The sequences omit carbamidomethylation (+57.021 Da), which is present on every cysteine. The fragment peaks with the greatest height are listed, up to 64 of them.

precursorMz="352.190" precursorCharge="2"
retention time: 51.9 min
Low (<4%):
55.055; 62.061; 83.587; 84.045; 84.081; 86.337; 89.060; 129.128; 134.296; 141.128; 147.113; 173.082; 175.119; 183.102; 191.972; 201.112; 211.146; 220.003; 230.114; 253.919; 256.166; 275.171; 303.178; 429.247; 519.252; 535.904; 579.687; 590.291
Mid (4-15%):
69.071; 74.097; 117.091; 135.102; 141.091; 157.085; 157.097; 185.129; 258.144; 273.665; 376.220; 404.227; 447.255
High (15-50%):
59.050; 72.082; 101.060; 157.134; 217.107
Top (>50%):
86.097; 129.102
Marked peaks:
175.119,y1
303.178,y3
404.227,y4
519.252,y5
590.291,y6
185.129,b2
157.134,a2
230.114,internal TAG
86.097,immonium L/I
Best candidate: IADTAGR (prob. 95%)
Elemental formula: C28H50N10O11
Explained intensity: 26%
Cleavages seen: 5 of 6
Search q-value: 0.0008
Organism: Helicobacter pylori
Order taken from the database: A5-G6

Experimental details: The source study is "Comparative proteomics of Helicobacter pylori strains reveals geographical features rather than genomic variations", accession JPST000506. Experimental condition: organism: Helicobacter pylori. The peptides result from digestion with trypsin.